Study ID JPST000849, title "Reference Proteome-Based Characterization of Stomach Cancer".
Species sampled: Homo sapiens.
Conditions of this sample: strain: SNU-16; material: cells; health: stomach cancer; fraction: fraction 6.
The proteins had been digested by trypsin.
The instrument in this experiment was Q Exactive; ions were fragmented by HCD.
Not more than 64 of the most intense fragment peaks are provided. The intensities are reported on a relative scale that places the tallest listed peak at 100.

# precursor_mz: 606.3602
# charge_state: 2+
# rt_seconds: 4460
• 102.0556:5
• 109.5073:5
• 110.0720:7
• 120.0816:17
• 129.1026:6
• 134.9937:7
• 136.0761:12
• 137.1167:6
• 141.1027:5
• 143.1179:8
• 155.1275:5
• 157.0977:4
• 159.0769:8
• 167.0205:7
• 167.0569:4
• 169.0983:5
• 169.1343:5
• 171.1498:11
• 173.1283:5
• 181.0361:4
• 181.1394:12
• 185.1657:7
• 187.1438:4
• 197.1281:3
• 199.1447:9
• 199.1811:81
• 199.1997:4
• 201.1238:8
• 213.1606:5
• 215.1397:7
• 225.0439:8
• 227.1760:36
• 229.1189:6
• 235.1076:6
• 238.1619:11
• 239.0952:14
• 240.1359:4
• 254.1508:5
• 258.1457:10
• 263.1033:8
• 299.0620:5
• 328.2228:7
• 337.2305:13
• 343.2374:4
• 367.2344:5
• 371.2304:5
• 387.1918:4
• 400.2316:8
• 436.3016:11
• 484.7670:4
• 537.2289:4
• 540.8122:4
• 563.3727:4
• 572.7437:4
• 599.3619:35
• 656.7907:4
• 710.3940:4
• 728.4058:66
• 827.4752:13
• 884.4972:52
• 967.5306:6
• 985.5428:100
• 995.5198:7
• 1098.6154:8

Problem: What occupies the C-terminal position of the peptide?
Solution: Arginine, i.e. R.

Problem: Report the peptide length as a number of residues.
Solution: The peptide has 11 residues.

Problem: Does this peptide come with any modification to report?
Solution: Yes, the peptide carries a heavy SILAC label on R11.

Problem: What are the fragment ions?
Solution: 181.1394: y1, 238.1619: y2, 337.2305: y3, 436.3016: y4, 599.3619: y5, 728.4058: y6, 827.4752: y7, 884.4972: y8, 985.5428: y9, 227.1760: b2, 328.2228: b3, 710.3940: y6-H2O, 967.5306: y9-H2O, 484.7670: y9-NH3^2+, 540.8122: y10-H2O^2+, 367.2344: b4-H2O, 199.1811: a2, 129.1026: int. GV-CO, 157.0977: int. GV, 159.0769: int. TG, 171.1498: int. VV-CO, 187.1438: int. LT-CO, 197.1281: int. LT-H2O, 199.1447: int. VV, 201.1238: int. VE-CO, 215.1397: int. LT, 229.1189: int. VE, 240.1359: int. TGV-H2O, 258.1457: int. TGV, 371.2304: int. LTGV, 387.1918: int. TGVE, 102.0556: imm E, 136.0761: imm Y

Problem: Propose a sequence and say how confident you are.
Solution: LLTGVEYVVGR[Label:13C(6)] (99%)